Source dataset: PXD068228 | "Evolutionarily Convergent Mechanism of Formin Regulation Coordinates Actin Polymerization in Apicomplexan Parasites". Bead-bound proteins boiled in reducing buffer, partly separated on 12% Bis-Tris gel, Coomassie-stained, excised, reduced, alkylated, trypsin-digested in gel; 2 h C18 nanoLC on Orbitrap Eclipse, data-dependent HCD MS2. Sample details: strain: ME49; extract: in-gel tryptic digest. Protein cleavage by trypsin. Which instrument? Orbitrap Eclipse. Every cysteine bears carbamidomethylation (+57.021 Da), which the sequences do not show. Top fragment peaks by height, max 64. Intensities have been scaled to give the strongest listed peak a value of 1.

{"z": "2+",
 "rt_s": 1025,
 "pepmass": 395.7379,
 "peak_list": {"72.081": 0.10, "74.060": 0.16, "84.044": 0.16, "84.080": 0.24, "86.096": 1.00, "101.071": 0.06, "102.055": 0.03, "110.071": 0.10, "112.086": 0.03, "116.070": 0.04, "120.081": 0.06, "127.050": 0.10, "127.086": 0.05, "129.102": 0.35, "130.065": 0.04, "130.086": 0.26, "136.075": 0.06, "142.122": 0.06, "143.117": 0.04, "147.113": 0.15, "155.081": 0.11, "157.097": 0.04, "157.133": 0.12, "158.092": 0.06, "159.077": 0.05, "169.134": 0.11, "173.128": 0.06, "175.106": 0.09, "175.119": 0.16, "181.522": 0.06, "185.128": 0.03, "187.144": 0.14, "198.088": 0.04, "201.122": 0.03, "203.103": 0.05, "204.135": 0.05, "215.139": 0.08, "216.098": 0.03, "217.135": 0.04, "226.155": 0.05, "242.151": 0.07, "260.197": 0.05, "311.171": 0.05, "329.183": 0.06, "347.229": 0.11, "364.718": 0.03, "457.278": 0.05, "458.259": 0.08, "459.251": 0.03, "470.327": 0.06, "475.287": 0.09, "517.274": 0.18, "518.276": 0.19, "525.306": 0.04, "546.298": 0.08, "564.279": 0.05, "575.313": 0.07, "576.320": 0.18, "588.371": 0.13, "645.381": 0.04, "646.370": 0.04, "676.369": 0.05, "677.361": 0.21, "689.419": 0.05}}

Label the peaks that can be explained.
* 147.113 = y1
* 260.197 = y2
* 347.229 = y3
* 475.287 = y4
* 588.371 = y5
* 689.419 = y6
* 203.103 = b2
* 129.102 = y1-H2O
* 130.086 = y1-NH3
* 457.278 = y4-H2O
* 458.259 = y4-NH3
* 74.060 = a1
* 175.106 = a2
* 311.171 = internal-IQS-H2O
* 329.183 = internal-IQS
* 84.044 = Imm-Q-NH3
* 84.080 = Imm-K-NH3
* 86.096 = Imm-L/I
* 101.071 = Imm-Q

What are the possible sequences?
TTIQSIK - 99%

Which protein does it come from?
EF hand domain-containing protein (TGME49_216620, A0A125YJZ8), residues 1568 to 1574.

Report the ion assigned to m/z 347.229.
m/z 347.229 is assigned as y3, that is, the last 3 residues (SIK), charge 1+.

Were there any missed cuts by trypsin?
None.